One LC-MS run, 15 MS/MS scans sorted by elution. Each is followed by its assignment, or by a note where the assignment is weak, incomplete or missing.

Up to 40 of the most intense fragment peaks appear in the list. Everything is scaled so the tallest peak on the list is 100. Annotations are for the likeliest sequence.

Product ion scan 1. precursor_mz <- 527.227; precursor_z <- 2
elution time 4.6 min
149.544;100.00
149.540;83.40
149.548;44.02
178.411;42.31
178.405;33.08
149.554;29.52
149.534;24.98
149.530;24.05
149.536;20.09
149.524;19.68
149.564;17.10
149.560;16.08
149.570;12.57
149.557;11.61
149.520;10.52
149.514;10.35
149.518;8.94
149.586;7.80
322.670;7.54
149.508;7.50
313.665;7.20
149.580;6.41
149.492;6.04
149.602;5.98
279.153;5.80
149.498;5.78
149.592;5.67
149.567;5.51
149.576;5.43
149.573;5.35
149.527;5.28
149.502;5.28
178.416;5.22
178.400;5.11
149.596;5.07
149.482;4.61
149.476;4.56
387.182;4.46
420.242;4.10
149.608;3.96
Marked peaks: -
Peptide call: none found
Measured neutral mass: 1052.439 Da

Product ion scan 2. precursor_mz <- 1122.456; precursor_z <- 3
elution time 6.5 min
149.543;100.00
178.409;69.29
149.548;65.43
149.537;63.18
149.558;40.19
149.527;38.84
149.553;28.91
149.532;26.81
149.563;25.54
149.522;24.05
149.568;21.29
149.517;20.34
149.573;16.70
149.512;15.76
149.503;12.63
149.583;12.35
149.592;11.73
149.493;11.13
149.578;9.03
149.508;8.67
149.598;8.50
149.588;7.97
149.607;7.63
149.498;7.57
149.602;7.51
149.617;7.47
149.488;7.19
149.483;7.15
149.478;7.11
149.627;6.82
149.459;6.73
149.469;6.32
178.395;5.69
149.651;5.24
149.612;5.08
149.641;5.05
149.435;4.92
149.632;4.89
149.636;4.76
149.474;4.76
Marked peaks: -
Peptide call: no confident match
Measured neutral mass: 3364.346 Da

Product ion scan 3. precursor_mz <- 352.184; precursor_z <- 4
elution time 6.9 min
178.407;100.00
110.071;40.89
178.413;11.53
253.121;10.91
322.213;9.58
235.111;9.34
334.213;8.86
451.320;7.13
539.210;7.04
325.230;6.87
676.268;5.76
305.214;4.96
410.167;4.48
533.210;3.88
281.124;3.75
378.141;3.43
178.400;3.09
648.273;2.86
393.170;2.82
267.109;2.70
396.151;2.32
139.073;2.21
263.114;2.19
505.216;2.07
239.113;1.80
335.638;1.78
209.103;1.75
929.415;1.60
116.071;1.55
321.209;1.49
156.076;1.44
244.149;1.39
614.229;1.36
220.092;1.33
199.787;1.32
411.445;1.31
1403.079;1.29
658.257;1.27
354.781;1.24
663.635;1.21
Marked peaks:
110.071 → imm H
116.071 → a1
263.114 → b2-H2O
281.124 → b2
305.214 → intact tag
378.141 → int(HEE-H2O)
396.151 → int(HEE)
410.167 → b3
451.320 → y1
533.210 → int(HEEH)
539.210 → b4
648.273 → a5
658.257 → b5-H2O
676.268 → b5
Peptide call: (+42.01)-THEEHHAAK(+304.21) (confidence 0.85); none of these (confidence 0.15)
Share of listed intensity explained: 32%; Bond coverage: 5 of 8; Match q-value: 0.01; Taxon: Homo sapiens; Measured neutral mass: 1404.707 Da

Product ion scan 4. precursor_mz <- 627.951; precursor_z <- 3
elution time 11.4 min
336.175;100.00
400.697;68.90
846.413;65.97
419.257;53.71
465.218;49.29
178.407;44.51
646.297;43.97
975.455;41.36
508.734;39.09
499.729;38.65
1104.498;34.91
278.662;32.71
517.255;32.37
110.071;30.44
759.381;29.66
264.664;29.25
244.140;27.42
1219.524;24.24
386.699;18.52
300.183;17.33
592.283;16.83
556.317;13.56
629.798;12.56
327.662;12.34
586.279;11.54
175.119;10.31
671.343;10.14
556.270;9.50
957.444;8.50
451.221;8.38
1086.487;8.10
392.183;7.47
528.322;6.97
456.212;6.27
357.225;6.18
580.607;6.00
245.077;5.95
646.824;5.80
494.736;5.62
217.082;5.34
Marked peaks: -
Peptide call: none found
Measured neutral mass: 1880.831 Da

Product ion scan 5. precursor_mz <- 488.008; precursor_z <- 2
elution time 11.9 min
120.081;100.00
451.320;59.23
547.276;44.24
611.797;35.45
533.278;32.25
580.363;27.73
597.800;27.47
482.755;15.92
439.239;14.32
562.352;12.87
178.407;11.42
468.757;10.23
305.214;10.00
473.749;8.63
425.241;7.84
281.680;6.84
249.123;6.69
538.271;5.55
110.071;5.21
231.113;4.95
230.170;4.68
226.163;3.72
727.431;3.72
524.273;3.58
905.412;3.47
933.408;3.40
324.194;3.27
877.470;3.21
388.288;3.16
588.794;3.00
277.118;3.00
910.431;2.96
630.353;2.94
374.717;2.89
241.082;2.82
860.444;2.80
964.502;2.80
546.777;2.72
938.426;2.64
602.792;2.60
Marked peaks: -
Peptide call: unassigned
Measured neutral mass: 974.001 Da

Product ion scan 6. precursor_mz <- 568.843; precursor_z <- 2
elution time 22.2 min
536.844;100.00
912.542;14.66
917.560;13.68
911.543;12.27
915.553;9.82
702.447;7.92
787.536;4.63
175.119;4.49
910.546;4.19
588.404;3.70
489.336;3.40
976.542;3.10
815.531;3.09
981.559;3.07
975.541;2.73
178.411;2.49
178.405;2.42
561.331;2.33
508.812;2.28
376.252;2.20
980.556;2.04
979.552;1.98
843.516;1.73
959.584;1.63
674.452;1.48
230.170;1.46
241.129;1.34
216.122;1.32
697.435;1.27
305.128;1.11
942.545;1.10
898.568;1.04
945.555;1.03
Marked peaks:
175.119 → y1
305.128 → y2-NH3
376.252 → b1
489.336 → b2
536.844 → parent-CH4SO^2+
588.404 → b3
697.435 → y6-CH4SO
787.536 → a5
815.531 → b5
898.568 → b6-CH4SO
Peptide call: (+304.21)-ALVINM(+15.99)R (confidence 0.70); none of these (confidence 0.30)
Measured neutral mass: 1135.671 Da

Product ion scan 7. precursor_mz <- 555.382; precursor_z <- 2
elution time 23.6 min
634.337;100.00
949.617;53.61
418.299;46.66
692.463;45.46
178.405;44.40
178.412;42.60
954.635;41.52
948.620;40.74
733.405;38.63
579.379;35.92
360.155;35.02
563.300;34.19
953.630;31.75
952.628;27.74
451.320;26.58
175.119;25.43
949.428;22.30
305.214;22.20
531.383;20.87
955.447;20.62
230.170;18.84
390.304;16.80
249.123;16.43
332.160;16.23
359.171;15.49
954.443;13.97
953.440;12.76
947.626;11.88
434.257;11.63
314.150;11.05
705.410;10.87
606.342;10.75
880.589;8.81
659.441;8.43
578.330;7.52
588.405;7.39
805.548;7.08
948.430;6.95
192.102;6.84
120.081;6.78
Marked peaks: -
Peptide call: not identified
Measured neutral mass: 1108.749 Da

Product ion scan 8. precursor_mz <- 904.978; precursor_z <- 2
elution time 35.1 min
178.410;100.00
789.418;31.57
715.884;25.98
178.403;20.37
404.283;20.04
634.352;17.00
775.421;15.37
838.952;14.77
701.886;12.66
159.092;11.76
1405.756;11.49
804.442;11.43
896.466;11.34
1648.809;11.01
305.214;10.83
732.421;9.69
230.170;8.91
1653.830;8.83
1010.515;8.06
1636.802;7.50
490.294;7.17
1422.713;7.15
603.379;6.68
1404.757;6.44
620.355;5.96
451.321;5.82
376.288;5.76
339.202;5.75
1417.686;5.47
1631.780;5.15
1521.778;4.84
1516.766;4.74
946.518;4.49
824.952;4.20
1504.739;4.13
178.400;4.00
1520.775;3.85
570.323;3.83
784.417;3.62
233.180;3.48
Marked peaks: -
Peptide call: not identified
Measured neutral mass: 1807.941 Da

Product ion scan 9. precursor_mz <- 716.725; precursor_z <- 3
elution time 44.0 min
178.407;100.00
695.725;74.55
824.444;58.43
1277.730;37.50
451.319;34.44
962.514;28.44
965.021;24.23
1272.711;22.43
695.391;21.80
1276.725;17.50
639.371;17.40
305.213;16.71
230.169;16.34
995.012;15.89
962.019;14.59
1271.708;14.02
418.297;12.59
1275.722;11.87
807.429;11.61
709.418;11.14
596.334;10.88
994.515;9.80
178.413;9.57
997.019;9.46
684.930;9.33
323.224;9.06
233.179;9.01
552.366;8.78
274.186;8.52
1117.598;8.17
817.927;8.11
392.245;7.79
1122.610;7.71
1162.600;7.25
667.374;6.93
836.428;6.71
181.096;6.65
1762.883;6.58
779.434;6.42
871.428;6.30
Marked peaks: -
Peptide call: no peptide assigned
Measured neutral mass: 2147.153 Da

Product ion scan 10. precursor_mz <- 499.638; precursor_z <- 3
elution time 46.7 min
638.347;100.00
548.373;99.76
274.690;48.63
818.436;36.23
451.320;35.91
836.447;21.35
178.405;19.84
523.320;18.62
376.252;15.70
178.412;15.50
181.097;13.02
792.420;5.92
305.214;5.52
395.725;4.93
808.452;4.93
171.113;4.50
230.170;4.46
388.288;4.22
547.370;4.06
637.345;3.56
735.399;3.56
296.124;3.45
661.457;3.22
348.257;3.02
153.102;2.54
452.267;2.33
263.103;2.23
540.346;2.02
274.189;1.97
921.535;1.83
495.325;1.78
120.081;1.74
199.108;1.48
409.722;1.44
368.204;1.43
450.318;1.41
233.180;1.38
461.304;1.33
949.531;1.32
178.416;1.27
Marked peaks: -
Peptide call: no reliable match
Measured neutral mass: 1495.892 Da

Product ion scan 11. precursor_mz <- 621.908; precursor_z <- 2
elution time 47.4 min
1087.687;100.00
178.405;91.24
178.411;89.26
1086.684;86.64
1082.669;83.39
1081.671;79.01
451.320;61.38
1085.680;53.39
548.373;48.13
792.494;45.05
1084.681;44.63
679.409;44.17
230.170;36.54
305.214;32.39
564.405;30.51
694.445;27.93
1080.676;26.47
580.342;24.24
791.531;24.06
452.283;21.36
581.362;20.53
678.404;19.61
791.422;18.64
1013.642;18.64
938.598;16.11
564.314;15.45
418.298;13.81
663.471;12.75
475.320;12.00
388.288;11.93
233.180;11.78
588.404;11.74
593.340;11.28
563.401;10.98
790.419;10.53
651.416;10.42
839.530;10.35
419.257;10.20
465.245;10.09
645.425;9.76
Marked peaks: -
Peptide call: no peptide assigned
Measured neutral mass: 1241.801 Da

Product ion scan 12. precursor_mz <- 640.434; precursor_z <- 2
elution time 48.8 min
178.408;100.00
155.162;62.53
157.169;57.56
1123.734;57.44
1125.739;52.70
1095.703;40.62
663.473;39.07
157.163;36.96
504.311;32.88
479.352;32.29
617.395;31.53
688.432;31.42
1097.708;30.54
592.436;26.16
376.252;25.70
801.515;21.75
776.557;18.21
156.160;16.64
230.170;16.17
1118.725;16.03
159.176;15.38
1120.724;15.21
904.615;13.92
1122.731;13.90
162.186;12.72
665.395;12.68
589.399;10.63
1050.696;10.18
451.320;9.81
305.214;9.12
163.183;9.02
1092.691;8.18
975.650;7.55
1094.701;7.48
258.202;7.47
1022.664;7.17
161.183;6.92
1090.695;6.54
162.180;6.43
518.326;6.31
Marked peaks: -
Peptide call: unknown
Measured neutral mass: 1278.853 Da

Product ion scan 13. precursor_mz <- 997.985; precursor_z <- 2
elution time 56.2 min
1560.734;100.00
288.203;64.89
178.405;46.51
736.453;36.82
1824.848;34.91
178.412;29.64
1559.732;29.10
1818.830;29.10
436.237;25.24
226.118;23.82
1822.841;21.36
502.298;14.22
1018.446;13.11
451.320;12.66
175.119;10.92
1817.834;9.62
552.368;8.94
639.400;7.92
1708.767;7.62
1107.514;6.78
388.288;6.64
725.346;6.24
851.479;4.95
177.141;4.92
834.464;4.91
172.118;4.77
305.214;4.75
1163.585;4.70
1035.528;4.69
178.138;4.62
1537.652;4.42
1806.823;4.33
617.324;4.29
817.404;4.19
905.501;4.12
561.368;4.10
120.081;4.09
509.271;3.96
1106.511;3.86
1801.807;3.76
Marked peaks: -
Peptide call: none found
Measured neutral mass: 1993.955 Da

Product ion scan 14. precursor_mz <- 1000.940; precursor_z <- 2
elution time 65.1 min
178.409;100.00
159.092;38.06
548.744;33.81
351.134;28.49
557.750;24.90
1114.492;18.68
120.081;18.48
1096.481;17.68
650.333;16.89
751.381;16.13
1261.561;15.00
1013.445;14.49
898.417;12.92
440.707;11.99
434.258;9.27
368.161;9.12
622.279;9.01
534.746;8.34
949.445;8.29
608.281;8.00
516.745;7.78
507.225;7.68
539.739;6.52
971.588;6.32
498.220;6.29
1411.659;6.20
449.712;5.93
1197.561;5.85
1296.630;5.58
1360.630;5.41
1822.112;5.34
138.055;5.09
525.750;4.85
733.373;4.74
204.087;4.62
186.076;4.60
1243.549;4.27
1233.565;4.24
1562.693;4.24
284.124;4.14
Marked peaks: -
Peptide call: no confident match
Measured neutral mass: 1999.865 Da

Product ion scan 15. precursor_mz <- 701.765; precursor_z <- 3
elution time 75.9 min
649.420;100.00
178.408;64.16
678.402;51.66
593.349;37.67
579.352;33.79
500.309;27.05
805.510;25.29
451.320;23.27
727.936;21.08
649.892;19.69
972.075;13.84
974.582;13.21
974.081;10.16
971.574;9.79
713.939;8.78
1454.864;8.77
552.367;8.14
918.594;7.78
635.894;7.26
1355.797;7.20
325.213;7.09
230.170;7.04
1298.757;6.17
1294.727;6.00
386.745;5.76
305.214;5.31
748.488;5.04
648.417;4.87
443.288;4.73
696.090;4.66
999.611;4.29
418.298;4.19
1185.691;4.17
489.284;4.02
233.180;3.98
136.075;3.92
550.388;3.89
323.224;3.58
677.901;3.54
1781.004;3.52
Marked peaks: -
Peptide call: no reliable match
Measured neutral mass: 2102.273 Da

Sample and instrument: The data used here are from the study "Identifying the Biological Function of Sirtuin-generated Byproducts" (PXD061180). Sample species: Homo sapiens. Sample conditions: strain: HCT116; material: cell lysate; extract: soluble fraction after 48-58 °C heat gradient; multiplexed treatments: water control, O-acetyl-ADP-ribose, ADP-ribose, nicotinamide, NAD, AMP (1 mM each). The sample was digested using trypsin. Acquisition: HCD on Orbitrap Fusion Lumos.